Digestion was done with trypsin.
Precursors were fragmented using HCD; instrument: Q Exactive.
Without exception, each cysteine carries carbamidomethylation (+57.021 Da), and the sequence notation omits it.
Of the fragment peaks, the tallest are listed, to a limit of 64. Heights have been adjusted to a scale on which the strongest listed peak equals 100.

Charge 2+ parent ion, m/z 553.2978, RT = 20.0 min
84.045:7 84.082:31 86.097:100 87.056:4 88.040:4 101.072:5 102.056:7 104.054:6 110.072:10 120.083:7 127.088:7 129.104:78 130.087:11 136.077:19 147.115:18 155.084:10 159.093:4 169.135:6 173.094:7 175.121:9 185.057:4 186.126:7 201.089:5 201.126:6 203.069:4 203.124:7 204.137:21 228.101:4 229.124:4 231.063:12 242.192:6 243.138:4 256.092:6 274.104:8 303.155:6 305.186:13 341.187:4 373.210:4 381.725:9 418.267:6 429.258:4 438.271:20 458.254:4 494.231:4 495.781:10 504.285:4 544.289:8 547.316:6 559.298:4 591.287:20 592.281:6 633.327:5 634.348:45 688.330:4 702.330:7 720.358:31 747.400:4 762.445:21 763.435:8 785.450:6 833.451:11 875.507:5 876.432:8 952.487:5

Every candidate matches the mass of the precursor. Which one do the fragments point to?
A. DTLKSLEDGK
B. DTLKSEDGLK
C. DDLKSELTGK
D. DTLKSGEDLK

DDLKSELTGK, choice C. Ion types: b and y; matched: 4 for A, 3 for B, 11 for C and 3 for D.

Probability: 99%
Ion assignments:
84.045 immonium E-H2O
84.082 immonium K-NH3
86.097 immonium L/I
88.040 a(1)+
102.056 immonium E
129.104 y(1)-H2O+
130.087 y(1)-NH3+
147.115 y(1)+
186.126 y(2)-H2O+
203.069 a(2)+
204.137 y(2)+
231.063 b(2)+
242.192 internal LK
243.138 internal EL
305.186 y(3)+
373.210 y(7)-NH3++
381.725 y(7)++
418.267 y(4)+
429.258 y(8)-H2O++
438.271 y(8)++
495.781 y(9)++
544.289 prec-H2O++
547.316 y(5)+
634.348 y(6)+
688.330 b(6)+
762.445 y(7)+